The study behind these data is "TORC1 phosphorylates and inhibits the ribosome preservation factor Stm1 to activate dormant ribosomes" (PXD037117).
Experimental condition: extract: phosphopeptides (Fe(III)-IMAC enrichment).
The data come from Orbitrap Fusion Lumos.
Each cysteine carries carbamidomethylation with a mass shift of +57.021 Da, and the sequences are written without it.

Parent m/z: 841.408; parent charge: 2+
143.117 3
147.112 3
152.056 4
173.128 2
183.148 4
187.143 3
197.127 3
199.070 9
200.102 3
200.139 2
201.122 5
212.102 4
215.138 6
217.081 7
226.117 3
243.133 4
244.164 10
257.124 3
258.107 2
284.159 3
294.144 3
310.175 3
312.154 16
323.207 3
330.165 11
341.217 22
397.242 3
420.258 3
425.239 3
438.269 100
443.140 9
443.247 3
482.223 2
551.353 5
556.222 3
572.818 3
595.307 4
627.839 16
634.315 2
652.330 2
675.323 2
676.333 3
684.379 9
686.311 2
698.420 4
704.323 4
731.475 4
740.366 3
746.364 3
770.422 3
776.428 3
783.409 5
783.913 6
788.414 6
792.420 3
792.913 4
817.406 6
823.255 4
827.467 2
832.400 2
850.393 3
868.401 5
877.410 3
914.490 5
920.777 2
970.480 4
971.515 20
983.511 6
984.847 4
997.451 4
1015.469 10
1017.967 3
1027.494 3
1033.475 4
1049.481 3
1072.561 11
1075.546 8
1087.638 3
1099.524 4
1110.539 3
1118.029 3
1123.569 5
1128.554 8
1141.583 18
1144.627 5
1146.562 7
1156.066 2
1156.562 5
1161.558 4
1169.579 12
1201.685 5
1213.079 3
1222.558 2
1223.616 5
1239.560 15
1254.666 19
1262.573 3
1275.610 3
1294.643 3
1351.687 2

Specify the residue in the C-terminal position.
Lysine, symbol K.

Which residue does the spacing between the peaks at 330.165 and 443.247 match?
Observed difference: 113.082. Matching residue: leucine or isoleucine (L/I). Residue mass: 113.084.

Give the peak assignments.
438.27 is y_4, 341.22 is y_3, 971.52 is y_9, 1254.67 is y_12-H3PO4, 1141.58 is y_11-H3PO4, 312.15 is b_3-H2O, 627.84 is y_12-H3PO4++, 1239.56 is y_11, 330.17 is b_3, 1072.56 is y_10, 244.16 is y_2, 684.38 is y_13-H3PO4++, 199.07 is b_2-H2O, 1146.56 is b_11-H3PO4, 217.08 is b_2, 914.49 is y_8, 201.12 is internal SI, 551.35 is y_5, 1033.48 is b_10-H3PO4, 698.42 is y_6, 792.91 is prec-H3PO4++ M+1, 425.24 is b_4-H2O, 147.11 is y_1, 792.42 is prec-H3PO4++, 443.25 is b_4, 323.21 is y_3-H2O, 420.26 is y_4-H2O, 827.47 is y_7, 832.40 is prec-H2O++, 173.13 is internal SI-CO

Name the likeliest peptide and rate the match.
ESIIS[Phospho]TGSEFLPPPK, 98%

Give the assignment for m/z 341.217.
Identity of m/z 341.217: y_3 - the last 3 residues (PPK), charge 1+.

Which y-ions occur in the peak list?
y1, y2, y3, y4, y5, y6, y7, y8, y9, y10 and y11.